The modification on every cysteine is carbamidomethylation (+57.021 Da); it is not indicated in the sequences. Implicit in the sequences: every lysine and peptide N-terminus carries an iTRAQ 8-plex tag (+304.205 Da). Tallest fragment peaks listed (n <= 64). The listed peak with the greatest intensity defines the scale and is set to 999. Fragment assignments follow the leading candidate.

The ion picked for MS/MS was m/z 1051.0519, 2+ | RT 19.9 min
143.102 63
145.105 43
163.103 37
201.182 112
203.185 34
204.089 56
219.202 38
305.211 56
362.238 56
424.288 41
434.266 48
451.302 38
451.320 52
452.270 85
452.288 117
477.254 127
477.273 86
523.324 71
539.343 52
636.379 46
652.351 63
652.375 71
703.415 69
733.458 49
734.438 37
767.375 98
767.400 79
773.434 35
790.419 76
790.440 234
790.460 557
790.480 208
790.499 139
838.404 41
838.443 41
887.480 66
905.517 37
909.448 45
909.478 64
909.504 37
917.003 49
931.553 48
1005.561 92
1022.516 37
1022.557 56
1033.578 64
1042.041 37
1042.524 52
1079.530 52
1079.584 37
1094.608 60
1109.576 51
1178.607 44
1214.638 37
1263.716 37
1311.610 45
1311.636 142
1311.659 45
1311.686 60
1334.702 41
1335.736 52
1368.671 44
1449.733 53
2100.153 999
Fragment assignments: 636.379 y6 | 790.460 y8 +GP | 1079.530 y11 +SSN[+0.9840] | 1334.702 y14 +AAL | 1449.733 y15 +D | 452.288 b1 +F | 523.324 b2 +A | 652.351 b3 +E | 767.400 b4 +D | 909.448 b6 +AA | 1022.557 b7 +L | 1109.576 b8 +S | 1311.636 b10 +SN[+0.9840] | 1368.671 b11 +G | 773.434 y8-NH3 | 1178.607 b9-H2O | 424.288 a1 | 1042.041 prec-H2O++ | 1042.524 prec-NH3++ | 305.211 tag ion
Candidate sequences:
1. FAEDAALSSN[+0.9840]GPPPPAVR - 99%
Molecular formula: C86[13C]7H145N24[15N]O30; Monoisotopic mass: 2100.0794 Da; Precursor mass error: +4.7 ppm; Matched intensity: 30%; Bonds covered: 10 of 17; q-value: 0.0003; Observed mass: 2100.089 Da; Order taken from the database: S9-N10, P13-R18

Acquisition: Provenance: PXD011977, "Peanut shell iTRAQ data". The sample under study is from Arachis hypogaea. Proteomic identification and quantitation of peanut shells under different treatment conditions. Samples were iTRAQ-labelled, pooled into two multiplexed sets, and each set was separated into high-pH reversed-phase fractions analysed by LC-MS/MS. Recorded for this sample: run type: fraction series; material: shell; extract: high-pH reversed-phase peptide fraction; itraq channels: mixed treatment conditions. Peptides were generated by digestion with trypsin. The mass spectrometer used for acquisition was TripleTOF 5600.